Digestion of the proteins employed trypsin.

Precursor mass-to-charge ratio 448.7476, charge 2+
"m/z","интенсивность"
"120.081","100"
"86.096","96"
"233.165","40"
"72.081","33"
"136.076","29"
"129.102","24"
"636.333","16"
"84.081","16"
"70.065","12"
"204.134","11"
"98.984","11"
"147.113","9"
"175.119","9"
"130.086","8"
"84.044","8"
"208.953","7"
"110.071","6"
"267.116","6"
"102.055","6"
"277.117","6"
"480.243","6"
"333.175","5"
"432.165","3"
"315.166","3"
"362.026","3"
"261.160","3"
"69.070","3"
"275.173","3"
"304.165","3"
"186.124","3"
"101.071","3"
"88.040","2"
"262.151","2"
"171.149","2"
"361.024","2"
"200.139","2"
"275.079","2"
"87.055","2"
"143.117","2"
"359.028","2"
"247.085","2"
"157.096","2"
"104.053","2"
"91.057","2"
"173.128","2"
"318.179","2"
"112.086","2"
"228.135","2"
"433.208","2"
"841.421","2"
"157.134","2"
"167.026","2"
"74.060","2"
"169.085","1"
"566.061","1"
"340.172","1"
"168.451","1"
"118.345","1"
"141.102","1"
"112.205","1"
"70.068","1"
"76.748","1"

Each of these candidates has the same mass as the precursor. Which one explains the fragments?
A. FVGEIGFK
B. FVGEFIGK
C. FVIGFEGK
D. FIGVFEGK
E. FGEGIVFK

D, that is, FIGVFEGK.

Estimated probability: 98%
Peaks accounted for: 72.08 -> Imm-V; 84.04 -> Imm-E-H2O; 84.08 -> Imm-K-NH3; 86.10 -> Imm-L/I; 102.06 -> Imm-E; 120.08 -> Imm-F; 129.10 -> y1-H2O; 130.09 -> y1-NH3; 147.11 -> y1; 157.10 -> int. GV; 186.12 -> y2-H2O; 204.13 -> y2; 233.17 -> a2; 261.16 -> b2; 277.12 -> int. FE; 304.17 -> int. GVF; 315.17 -> y3-H2O; 318.18 -> b3; 333.18 -> y3; 433.21 -> int. GVFE; 480.24 -> y4; 636.33 -> y6